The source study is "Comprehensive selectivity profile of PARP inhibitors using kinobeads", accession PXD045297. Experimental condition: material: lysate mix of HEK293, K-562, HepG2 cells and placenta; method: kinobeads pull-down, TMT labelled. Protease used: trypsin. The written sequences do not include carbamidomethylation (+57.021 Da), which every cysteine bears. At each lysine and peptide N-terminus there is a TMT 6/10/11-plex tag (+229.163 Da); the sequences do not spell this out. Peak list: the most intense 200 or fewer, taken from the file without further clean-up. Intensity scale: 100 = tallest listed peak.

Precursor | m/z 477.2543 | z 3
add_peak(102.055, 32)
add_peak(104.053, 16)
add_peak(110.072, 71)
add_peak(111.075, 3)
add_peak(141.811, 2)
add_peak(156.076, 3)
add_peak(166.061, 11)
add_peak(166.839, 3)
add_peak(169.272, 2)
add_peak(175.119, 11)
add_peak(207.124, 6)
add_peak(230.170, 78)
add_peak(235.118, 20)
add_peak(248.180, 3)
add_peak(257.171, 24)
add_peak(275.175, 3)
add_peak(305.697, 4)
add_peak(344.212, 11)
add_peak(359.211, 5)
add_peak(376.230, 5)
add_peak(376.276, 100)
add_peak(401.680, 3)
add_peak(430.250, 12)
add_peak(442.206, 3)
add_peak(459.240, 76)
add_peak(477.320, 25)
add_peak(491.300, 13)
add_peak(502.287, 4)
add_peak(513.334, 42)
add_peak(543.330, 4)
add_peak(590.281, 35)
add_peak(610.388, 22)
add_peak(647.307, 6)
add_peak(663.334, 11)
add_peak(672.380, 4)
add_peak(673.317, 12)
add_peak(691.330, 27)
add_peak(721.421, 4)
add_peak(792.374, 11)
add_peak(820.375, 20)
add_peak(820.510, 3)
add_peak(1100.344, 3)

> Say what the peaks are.
376.276 y1 | 513.334 y2 | 257.171 y2++ | 610.388 y3 | 305.697 y3++ | 344.212 b1 | 459.240 b2 | 590.281 b3 | 691.330 b4 | 820.375 b5 | 721.421 y4-H2O | 673.317 b4-H2O | 663.334 a4 | 792.374 a5 | 207.124 int. PH-CO | 235.118 int. PH | 102.055 imm. E | 104.053 imm. M | 110.072 imm. H | 230.170 tag ion | 111.075 imm. H iso1

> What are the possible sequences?
NDMTEPHK
Assignment confidence: 99%

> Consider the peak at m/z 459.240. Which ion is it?
At m/z 459.240 the ion is b2, which denotes the first 2 residues (ND), charge 1+.

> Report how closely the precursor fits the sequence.
Calc. m/z 477.2552, error -1.8 ppm.

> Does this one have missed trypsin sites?
It has none.

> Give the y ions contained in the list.
y1, y2 and y3.